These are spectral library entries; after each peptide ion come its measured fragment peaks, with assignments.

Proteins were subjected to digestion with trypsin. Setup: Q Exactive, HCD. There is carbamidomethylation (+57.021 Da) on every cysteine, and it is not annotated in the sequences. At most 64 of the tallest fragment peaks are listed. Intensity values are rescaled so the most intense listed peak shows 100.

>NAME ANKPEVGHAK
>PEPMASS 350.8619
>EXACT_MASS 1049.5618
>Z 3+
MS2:
[101.6204,2]
[102.0553,4] <imm. E>
[110.0711,44] <imm. H>
[113.0707,32]
[129.1017,100] <y1-18>
[130.0775,3]
[130.0859,15] <y1-17>
[132.0801,3]
[138.0649,4]
[141.0650,15]
[147.1120,24] <y1>
[159.1129,5]
[161.0736,13]
[167.0921,7]
[169.0605,8] <b2-17>
[175.1182,4]
[177.1013,17]
[178.0609,8]
[178.1082,6] <y3(2+)>
[184.0900,3]
[184.1070,14]
[185.1411,4]
[186.0871,6] <b2>
[195.0867,23]
[198.1242,8]
[199.1073,9]
[208.1071,6]
[209.0887,32]
[218.1482,15] <y2>
[225.1346,6]
[226.1180,32]
[226.1543,5]
[227.1014,7]
[256.1520,4] <y5(2+)>
[266.1239,8] <GHA internal>
[266.1588,4]
[269.2179,3]
[284.1710,10]
[294.1558,9] <VGH internal>
[297.1544,8] <b3-17>
[306.1818,7]
[326.1686,3] <PEV internal>
[337.1975,4] <y3-18>
[355.2063,10] <y3>
[365.1902,7] <VGHA internal>
[369.1984,14] <y7(2+)>
[377.1927,8]
[394.2142,4]
[412.2281,24] <y4>
[433.2472,4] <y8(2+)>
[438.2384,5]
[511.2962,21] <y5>
[520.2481,9] <PEVGH internal>
[523.2516,4] <b5-17>
[591.2863,12] <PEVGHA internal>
[609.2991,4]
[622.3242,4]
[640.3349,9] <y6>
[701.3678,5]
[719.3746,8] <y7-18>
[737.2690,4]
[737.3903,38] <y7>
[1033.1168,4]
END
Chance of being right: 0.99